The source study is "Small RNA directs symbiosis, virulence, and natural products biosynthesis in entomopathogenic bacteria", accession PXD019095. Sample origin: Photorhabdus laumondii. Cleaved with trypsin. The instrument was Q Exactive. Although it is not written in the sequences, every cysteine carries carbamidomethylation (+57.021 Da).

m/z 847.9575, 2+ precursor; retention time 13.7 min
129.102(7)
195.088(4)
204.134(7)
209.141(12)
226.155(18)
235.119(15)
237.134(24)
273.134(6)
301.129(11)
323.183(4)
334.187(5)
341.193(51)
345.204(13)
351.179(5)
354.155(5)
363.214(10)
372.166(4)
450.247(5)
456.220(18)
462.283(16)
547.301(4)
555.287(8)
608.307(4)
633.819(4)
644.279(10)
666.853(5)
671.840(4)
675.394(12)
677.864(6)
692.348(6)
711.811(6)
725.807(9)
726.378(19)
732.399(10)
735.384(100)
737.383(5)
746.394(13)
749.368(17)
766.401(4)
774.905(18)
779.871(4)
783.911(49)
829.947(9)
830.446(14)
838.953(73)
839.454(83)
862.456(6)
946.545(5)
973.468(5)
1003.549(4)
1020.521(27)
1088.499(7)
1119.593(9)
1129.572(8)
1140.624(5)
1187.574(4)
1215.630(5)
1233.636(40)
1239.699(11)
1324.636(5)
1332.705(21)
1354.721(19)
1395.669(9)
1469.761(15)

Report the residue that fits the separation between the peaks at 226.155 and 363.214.
That is a gap of 137.059, so it matches histidine (H) (residue mass 137.059).

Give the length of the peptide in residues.
Residue count: 16.

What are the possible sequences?
KPHVNVGTIGHVDHGK
ID confidence: near certain, 99%

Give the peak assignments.
y1-H2O: 129.102
GH internal: 195.088
y2: 204.134
HV-CO internal: 209.141
b2: 226.155
PH internal: 235.119
HV internal: 237.134
y3-H2O: 323.183
PHV internal: 334.187
y3: 341.193
b3-H2O: 345.204
HVN internal: 351.179
b3: 363.214
HVNV internal: 450.247
y4: 456.220
b4: 462.283
PHVNV internal: 547.301
y5: 555.287
y13²⁺: 666.853
b6: 675.394
b13²⁺: 677.864
y6: 692.348
y14-H2O²⁺: 726.378
y14²⁺: 735.384
b14-H2O²⁺: 737.383
b14²⁺: 746.394
y7: 749.368
b15²⁺: 774.905
y15²⁺: 783.911
prec-H2O²⁺: 838.953
prec-H2O²⁺ M+1: 839.454
y8: 862.456
b9: 946.545
y10: 1020.521
y11: 1119.593
b11: 1140.624
y12-H2O: 1215.630
y12: 1233.636
b12: 1239.699
y13: 1332.705
b13: 1354.721
y14: 1469.761

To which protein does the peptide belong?
Elongation factor Tu 2 (tuf2, Q7MYE8), residues 10 to 25 (other genes whose proteins hold it: 1).

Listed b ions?
b2, b3, b4, b6, b9, b11, b12, b13, b14 and b15.

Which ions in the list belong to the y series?
y2, y3, y4, y5, y6, y7, y8, y10, y11, y12, y13, y14 and y15.